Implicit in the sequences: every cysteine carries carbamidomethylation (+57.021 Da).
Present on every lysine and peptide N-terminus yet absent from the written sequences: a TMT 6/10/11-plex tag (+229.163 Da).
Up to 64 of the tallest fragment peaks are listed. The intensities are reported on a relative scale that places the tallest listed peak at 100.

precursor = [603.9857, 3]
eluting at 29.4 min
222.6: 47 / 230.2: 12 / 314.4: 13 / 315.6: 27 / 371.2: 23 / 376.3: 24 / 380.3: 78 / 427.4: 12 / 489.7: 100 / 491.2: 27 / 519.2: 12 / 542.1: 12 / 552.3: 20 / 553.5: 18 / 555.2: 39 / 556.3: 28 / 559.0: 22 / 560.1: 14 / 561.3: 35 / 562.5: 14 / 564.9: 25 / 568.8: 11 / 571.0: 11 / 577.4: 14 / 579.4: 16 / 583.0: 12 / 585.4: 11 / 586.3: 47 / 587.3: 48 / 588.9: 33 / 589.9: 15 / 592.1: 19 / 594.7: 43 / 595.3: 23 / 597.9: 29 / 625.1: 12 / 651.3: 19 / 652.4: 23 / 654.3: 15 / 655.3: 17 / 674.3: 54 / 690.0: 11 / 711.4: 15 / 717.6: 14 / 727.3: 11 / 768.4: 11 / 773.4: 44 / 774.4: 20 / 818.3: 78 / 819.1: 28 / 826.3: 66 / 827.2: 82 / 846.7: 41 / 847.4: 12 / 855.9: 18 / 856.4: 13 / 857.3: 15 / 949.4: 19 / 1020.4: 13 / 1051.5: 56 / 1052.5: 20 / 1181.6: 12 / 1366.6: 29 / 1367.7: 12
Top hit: AMEIVYDEADLRR
How sure: firm
Competing matches: none found
PTMs: only the fixed ones
Monoisotopic mass: 1808.9294 Da
Share of listed intensity explained: 36%
Bond coverage: 8 of 12
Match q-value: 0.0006
From protein: Carbamoyl phosphate synthase large chain (carB, P63737)
Location: 724-736
Protein's organism: Escherichia coli
Observed mass: 1808.935 Da
Residues the ladder does not order: A1-M2, Y6-D7, A9-D10, L11-R12
Peak assignments:
b12(2+)	818.3
y6(2+)	380.3
b7	1051.5
b4	674.3
y3(2+)	222.6
b5	773.4
b3	561.3
b10	1366.6
y5(2+)	315.6
y6-18(2+)	371.2
b7 iso1	1052.5
b5 iso1	774.4
y7-17	857.3
y8-17	1020.4
y7-18	856.4
y10(2+)	625.1
b10 iso1	1367.7
y8(2+)	519.2
y9(2+)	568.8
y11(2+)	690.0

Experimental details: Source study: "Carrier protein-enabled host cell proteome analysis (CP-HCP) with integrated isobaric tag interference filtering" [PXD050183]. Origin (species): Escherichia coli. Recorded for this sample: strain: DH5-alpha; material: cell lysate digest; medium: LB broth. The digesting enzyme was trypsin. Data were collected with CID fragmentation on Orbitrap Fusion. Expect fragment mass errors of up to 0.5 m/z.